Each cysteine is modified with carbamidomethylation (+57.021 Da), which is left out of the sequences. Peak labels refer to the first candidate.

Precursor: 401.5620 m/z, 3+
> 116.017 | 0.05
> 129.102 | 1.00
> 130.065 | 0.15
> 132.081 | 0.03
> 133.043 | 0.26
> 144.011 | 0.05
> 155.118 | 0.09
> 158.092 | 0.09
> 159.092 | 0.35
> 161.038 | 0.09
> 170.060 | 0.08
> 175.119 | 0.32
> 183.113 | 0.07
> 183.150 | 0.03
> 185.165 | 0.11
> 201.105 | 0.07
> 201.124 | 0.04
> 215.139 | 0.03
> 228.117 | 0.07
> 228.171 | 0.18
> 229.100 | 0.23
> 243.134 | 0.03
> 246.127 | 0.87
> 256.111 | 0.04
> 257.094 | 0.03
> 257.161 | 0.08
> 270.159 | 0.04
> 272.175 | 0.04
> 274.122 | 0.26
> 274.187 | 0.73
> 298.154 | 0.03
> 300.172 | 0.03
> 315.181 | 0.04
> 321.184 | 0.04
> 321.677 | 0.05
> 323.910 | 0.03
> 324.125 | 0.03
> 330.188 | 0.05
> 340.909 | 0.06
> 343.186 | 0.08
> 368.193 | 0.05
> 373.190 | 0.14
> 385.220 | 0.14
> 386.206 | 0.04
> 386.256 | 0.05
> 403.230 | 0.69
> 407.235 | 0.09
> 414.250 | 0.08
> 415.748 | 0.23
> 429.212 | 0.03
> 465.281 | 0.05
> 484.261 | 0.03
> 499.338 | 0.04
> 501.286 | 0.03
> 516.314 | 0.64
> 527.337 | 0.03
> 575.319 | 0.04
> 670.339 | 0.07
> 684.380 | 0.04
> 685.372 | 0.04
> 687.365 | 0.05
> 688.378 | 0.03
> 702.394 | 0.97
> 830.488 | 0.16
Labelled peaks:
175.119 y(1)
274.187 y(2)
403.230 y(3)
516.314 y(4)
702.394 y(5)
830.488 y(6)
415.748 y(6)(2+)
465.281 y(7)(2+)
274.122 b(2)
373.190 b(3)
501.286 b(4)
687.365 b(5)
158.092 y(1)-17
257.161 y(2)-17
385.220 y(3)-18
386.206 y(3)-17
684.380 y(5)-18
685.372 y(5)-17
343.186 y(5)-17(2+)
407.235 y(6)-17(2+)
256.111 b(2)-18
484.261 b(4)-17
670.339 b(5)-17
133.043 a(1)
246.127 a(2)
215.139 int LE-28
228.171 int VK
243.134 int LE
272.175 int WL-28
300.172 int WL
315.181 int KW
414.250 int VKW
429.212 int WLE
527.337 int LVKW
159.092 imm(W)
Match: CLVKWLEVR
P(correct): 0.99
Modifications: only the fixed ones; Calculated monoisotopic mass: 1201.6641 Da; Precursor error: +0.0 ppm; Bond coverage: 7 of 8; Precursor neutral mass: 1201.664 Da; Residues whose order the peaks leave open: C1-L2

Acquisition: Sample details: run type: standard. Precursors were fragmented using HCD. Sample: chemically synthesised peptides.